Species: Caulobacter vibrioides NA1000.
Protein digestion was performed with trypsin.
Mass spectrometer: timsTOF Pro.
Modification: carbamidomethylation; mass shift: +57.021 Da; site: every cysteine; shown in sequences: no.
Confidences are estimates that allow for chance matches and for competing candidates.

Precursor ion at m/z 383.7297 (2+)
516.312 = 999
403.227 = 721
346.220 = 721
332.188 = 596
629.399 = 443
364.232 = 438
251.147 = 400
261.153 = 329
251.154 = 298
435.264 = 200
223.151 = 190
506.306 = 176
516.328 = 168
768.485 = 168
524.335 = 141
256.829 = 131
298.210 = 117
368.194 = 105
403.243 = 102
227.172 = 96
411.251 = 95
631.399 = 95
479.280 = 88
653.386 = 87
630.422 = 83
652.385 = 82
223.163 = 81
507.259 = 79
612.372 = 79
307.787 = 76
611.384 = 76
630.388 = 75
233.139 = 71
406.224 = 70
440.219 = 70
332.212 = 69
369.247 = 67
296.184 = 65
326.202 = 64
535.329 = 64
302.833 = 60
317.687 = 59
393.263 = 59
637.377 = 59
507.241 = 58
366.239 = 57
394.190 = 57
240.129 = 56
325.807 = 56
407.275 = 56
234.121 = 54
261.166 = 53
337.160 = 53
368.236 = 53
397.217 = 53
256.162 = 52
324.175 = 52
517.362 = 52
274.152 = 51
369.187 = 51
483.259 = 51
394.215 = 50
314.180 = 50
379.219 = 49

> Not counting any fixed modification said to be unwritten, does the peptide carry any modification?
No modification to report.

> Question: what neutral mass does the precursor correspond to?
Neutral mass: 765.445 Da; formula: (m/z − 1.00728) × 2.

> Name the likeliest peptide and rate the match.
HLIAAGGK, probability 0.98

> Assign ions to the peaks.
y6 at 516.31, y5 at 403.23, b3-H2O at 346.22, y4 at 332.19, y7 at 629.40, b3 at 364.23, b2 at 251.15, y3 at 261.15, b4 at 435.26, a2 at 223.15, b5 at 506.31, internal LIA at 298.21, internal LI at 227.17, y7-NH3 at 612.37, b2-H2O at 233.14, internal LIAA at 369.25, a4 at 407.28, internal IAA at 256.16, y4-H2O at 314.18

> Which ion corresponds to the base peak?
m/z 516.312 is due to y6, that is, the last 6 residues (IAAGGK), charge 1+.

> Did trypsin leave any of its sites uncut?
Missed sites: 0.

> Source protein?
Octaprenyl diphosphate synthase (CCNA_02198, A0A0H3C986), residues 50 to 57.

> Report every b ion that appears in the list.
b2, b3, b4 and b5.